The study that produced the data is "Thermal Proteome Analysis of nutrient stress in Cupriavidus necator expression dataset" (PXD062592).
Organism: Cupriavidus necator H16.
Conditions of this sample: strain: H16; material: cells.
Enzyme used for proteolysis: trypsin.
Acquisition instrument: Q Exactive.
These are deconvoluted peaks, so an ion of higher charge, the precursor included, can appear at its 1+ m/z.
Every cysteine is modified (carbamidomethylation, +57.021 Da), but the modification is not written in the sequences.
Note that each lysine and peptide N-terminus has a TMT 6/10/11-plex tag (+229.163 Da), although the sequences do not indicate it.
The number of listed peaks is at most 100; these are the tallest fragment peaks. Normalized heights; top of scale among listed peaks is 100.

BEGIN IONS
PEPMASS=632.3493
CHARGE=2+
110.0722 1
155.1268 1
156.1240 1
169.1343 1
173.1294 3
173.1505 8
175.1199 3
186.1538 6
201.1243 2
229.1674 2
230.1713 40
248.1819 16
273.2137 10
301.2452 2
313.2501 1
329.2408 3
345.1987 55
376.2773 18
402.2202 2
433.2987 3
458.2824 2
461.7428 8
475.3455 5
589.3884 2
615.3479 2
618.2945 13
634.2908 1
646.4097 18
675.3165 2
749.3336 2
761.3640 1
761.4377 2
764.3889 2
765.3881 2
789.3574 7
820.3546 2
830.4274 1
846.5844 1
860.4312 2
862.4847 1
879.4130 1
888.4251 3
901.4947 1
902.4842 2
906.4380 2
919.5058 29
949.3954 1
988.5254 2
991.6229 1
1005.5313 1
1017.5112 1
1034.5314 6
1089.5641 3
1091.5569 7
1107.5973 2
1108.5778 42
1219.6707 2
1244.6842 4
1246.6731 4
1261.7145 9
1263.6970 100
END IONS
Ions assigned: {"376.28": "y1", "475.35": "y2", "589.39": "y3", "646.41": "y4", "761.44": "y5", "862.48": "y6", "919.51": "y7", "345.20": "b1", "402.22": "b2", "618.29": "b4", "675.32": "b5", "789.36": "b6", "888.43": "b7", "901.49": "y7-H2O", "902.48": "y7-NH3", "761.36": "a6", "860.43": "a7", "1263.70": "precursor", "230.17": "intact tag"}
Candidates, best first:
* N[Deamidated]GTDGNVK (confidence 0.99)
Modifications: deamidation on N1
Precursor error: -2.5 ppm
Share of listed intensity explained: 64%
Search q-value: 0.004
Order taken from the database: none